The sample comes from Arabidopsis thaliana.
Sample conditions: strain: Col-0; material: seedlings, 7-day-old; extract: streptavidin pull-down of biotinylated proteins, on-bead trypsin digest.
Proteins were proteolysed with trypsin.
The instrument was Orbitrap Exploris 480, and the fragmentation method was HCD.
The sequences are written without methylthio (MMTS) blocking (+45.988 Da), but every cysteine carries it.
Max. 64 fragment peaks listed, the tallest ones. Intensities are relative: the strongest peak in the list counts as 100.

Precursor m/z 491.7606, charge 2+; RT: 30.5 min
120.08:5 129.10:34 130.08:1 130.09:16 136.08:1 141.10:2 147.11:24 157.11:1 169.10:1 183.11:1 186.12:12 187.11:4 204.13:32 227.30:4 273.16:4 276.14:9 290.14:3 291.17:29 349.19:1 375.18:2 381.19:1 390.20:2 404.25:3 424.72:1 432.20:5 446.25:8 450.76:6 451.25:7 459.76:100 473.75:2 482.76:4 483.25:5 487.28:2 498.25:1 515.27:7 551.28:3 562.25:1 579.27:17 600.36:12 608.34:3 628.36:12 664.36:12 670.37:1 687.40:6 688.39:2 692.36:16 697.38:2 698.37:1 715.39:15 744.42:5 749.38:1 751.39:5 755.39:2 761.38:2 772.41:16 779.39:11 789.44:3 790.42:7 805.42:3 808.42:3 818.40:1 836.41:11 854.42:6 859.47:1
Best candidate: RAM[+15.9949]GFLSGK 0.99
PTMs: oxidation on M3
Calculated mass: 981.5066 Da
Error: +0.1 ppm
Explained intensity: 80%
Bonds covered: 6 of 8
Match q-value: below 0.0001
Measured neutral mass: 981.507 Da
Matched peaks: 459.76 = parent-CH4SO(2+), 129.10 = y1-H2O, 204.13 = y2, 291.17 = y3, 147.11 = y1, 579.27 = b5, 772.41 = b8-CH4SO, 692.36 = b6, 130.09 = y1-NH3, 715.39 = b7-CH4SO, 664.36 = a6, 628.36 = b6-CH4SO, 186.12 = y2-H2O, 779.39 = b7, 836.41 = b8, 515.27 = b5-CH4SO, 120.08 = F immonium, 751.39 = a7, 483.25 = parent-NH3(2+), 432.20 = b4, 187.11 = y2-NH3, 482.76 = parent-H2O(2+), 273.16 = y3-H2O, 551.28 = a5, 808.42 = a8, 404.25 = y4, 608.34 = y6, 290.14 = b5(2+), 390.20 = b7(2+), 761.38 = b7-H2O, 375.18 = b3, 562.25 = b5-NH3, 818.40 = b8-H2O, 381.19 = b7-H2O(2+)